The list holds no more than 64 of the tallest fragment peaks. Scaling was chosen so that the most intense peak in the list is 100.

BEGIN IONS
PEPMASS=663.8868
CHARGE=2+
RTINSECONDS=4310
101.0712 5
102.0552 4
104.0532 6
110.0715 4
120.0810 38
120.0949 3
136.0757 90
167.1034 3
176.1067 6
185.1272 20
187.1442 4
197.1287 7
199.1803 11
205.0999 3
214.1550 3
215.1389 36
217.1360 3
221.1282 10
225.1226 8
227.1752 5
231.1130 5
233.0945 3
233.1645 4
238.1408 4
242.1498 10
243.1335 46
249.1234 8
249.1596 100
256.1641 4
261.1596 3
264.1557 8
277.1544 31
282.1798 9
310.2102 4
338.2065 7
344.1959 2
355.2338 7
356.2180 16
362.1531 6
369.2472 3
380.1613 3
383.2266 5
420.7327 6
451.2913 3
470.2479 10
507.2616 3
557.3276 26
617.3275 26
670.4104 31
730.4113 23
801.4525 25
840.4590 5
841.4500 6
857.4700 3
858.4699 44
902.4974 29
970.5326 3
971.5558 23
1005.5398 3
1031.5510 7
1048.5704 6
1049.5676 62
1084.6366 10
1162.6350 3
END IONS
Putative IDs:
* ELLIQIFSTPR[Label:13C(6)15N(4)]: 0.99
Monoisotopic mass: 1325.7583 Da
Mass error: +0.6 ppm
Share of listed intensity explained: 38%
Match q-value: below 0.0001
Protein match: Ribosome biogenesis protein BRX1 homolog (BRIX1, Q8TDN6)
Measured neutral mass: 1325.759 Da
Fragment ions:
- immonium Q, 101.0712
- a1, 102.0552
- immonium F, 120.0810
- y1, 185.1272
- a2, 215.1389
- b2-H2O, 225.1226
- b2, 243.1335
- y2, 282.1798
- b3-H2O, 338.2065
- internal-LIQ, 355.2338
- b3, 356.2180
- y3, 383.2266
- y7-H2O^2, 420.7327
- b4-H2O, 451.2913
- y5, 617.3275
- y6, 730.4113
- y7-H2O, 840.4590
- y7-NH3, 841.4500
- y7, 858.4699
- y8, 971.5558
- y9, 1084.6366

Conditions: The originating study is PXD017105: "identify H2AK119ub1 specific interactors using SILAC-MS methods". Sample source (organism): Homo sapiens. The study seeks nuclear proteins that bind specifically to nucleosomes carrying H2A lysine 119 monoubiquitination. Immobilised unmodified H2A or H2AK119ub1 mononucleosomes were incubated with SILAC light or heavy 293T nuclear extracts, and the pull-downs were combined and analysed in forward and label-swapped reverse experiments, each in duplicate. SILAC-labelled 293T nuclear extract; pull-down with biotinylated H2A or H2AK119ub1 mononucleosomes on streptavidin beads; light and heavy eluates combined, in-gel digested; nano-LC-MS/MS on Easy nLC 1000 with Q Exactive. Sample details: strain: HEK293T; material: nuclear extract pull-down; extract: mononucleosome pull-down, in-gel digest; bait: H2AK119ub1 mononucleosome and unmodified H2A mononucleosome mixed. Peptides were produced with trypsin as the protease. Spectra were recorded on Q Exactive using HCD fragmentation.